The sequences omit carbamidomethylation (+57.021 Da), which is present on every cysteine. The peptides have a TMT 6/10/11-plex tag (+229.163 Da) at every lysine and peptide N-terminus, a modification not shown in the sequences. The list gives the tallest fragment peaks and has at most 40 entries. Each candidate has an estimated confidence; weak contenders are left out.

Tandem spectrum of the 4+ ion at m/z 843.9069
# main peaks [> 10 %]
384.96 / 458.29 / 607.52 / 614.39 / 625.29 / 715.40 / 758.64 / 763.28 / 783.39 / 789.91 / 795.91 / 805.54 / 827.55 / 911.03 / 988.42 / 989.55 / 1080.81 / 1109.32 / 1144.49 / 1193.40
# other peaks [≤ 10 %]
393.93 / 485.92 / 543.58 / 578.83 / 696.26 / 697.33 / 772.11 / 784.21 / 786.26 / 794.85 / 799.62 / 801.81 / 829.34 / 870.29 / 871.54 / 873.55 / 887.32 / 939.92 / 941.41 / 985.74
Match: TSPVTASDPAGPSYAAATLQASSAASSAS(+79.97)PVSR [0.90]
Molecular formula: C136[13C]4H228N38[15N]O55P | Calculated monoisotopic mass: 3371.6085 Da | Explained intensity: 64% | Protein: DNA repair protein XRCC1 (XRCC1, P18887) | Position in protein: 198-230 | Observed mass: 3371.598 Da | Order taken from the database: T1-V4, A6-S7, P12-A17, T18-A24, P30-R33
Peak annotations: 458.29: y4; 625.29: y5; 696.26: y6; 783.39: y7; 870.29: y8; 941.41: y9; 1080.81: y22²⁺; 1109.32: y23²⁺; 1144.49: y24²⁺; 1193.40: y25²⁺; 614.39: b4; 715.40: b5; 873.55: b7; 578.83: b10²⁺; 607.52: b11²⁺; 887.32: b17²⁺; 985.74: b19-H2O²⁺; 988.42: y20²⁺ or b8; 784.21: y7 iso1

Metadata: The sample material stems from Homo sapiens. Sample conditions: strain: HEK293T; material: cells; extract: phosphopeptide enrichment (Fe-NTA); fraction: 5. Cleaved with trypsin. Run on Orbitrap Fusion Lumos, fragmented with CID. Expect fragment mass errors of up to 0.5 m/z.